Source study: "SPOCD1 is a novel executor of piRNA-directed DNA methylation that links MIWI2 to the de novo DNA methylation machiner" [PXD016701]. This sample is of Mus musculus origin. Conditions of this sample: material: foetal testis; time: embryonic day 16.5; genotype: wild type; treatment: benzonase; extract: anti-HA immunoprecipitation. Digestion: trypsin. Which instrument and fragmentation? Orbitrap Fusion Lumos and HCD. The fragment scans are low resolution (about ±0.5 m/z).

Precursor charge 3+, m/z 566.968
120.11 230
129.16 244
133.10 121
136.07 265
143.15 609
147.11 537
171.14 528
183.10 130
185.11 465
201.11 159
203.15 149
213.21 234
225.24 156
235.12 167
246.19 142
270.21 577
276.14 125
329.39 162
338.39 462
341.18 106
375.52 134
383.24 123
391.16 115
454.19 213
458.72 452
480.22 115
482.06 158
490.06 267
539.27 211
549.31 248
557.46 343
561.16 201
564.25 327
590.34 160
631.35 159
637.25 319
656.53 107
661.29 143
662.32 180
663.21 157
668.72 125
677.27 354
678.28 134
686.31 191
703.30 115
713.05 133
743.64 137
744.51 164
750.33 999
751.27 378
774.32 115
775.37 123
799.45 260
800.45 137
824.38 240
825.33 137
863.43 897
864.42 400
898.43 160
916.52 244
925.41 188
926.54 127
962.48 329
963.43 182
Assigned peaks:
ion	m/z
y1 +K	147.11
y2 +E	276.14
y4 +C(+57.02)Q	564.25
y5 +L	677.27
y6 +F	824.38
y7 +T	925.41
b5	590.34
b7 +IA	774.32
b2^2+ or y1-H2O	129.16
y11^2+ or b6-NH3	686.31
b6 or b12-H2O^2+	703.30
p-H2O^3+	561.16
Imm-F	120.11
y5 isotope	678.28
y6 isotope	825.33
y7 isotope	926.54
Possible sequences:
* KKADFIATFLC(+57.02)QEK [99%]
Calculated monoisotopic mass: 1697.8811 Da; Share of listed intensity explained: 21%; Source protein: ATP-dependent RNA helicase DDX4 (Ddx4, Q61496); Taxon: Mus musculus; Measured neutral mass: 1697.882 Da